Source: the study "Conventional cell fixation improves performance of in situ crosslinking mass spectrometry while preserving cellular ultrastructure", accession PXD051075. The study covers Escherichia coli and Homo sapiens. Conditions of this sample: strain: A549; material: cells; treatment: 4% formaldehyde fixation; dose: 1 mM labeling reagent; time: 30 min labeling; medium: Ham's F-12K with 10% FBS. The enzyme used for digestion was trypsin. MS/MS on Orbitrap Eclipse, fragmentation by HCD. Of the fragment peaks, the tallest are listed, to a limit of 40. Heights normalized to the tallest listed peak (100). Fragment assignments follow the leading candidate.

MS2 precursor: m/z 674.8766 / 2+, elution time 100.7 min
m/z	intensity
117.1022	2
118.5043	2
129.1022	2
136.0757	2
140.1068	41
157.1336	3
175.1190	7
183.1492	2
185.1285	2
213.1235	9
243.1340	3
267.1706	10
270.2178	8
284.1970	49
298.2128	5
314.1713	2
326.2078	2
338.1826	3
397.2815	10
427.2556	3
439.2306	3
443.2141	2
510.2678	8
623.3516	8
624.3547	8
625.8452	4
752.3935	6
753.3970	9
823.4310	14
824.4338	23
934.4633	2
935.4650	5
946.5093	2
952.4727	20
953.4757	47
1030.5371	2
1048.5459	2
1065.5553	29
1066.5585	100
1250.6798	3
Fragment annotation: y1 (175.1190); y2 (338.1826); y3 (439.2306); y4 (510.2678); y5 (623.3516); y6 (752.3935); y7 (823.4310); y8 (952.4727); y9 (1065.5553); b2 (284.1970); b3 (397.2815); y8-H2O (934.4633); b2-NH3 (267.1706); internal LEA (314.1713); internal K[Propionyl]LE (427.2556); internal LEAE (443.2141); Y immonium (136.0757)
Top hit: VK[Propionyl]LEAEIATYR (prob. 90%)
Mods: propionylation on K2 | Formula: C61H101N15O19 | Theoretical neutral mass: 1347.7398 Da | Precursor error: -0.9 ppm | Backbone bonds with an ion: 9 of 10 | Organism: Homo sapiens | Neutral mass: 1347.739 Da | Residues the ladder does not order: V1-K2